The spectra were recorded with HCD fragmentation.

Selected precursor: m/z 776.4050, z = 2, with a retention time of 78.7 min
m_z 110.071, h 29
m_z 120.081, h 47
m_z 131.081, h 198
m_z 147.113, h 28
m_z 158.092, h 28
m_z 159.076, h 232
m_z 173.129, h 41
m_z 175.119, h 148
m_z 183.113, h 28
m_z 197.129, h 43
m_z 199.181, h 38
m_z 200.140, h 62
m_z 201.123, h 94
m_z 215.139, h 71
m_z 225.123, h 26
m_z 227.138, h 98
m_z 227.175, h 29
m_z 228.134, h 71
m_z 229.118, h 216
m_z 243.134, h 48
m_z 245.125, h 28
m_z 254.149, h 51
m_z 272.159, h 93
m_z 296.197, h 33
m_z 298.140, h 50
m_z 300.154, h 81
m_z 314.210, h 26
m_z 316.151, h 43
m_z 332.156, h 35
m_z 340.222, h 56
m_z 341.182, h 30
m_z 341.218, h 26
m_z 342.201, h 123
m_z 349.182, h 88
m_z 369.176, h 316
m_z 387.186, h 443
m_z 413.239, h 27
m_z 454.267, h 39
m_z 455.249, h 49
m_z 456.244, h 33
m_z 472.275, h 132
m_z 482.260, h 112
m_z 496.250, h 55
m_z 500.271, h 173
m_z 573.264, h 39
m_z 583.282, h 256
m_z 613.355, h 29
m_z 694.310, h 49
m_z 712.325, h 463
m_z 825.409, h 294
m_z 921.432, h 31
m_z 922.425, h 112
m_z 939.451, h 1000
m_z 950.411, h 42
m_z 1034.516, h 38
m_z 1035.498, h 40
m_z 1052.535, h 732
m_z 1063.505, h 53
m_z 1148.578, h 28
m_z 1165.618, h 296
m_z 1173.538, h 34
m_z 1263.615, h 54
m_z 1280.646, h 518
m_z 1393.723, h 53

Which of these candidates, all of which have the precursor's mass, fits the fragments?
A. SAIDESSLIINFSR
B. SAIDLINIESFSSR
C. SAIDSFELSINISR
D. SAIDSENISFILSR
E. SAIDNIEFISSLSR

B
b and y ions matched: 7 for A, 16 for B, 7 for C, 7 for D and 7 for E.

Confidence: 99%
Identified fragments:
mz,ion
120.081,imm. F
131.081,a2
158.092,y1-NH3
159.076,b2
175.119,y1
199.181,LI-CO internal
200.140,IN-CO internal
201.123,ID-CO internal
215.139,IE-CO internal
225.123,IE-H2O internal
227.175,LI internal
228.134,IN internal
229.118,ID internal
243.134,IE internal
245.125,y2-NH3
254.149,b3-H2O
272.159,b3
300.154,AID internal
332.156,y3-NH3
341.218,LIN internal
342.201,IDL internal
349.182,y3
369.176,b4-H2O
387.186,b4
413.239,AIDL internal
456.244,DLIN internal
472.275,a5
482.260,b5-H2O
496.250,y4
500.271,b5
583.282,y5
613.355,b6
694.310,y6-H2O
712.325,y6
825.409,y7
921.432,y8-H2O
922.425,y8-NH3
939.451,y8
1034.516,y9-H2O
1052.535,y9
1165.618,y10
1263.615,y11-NH3
1280.646,y11
1393.723,y12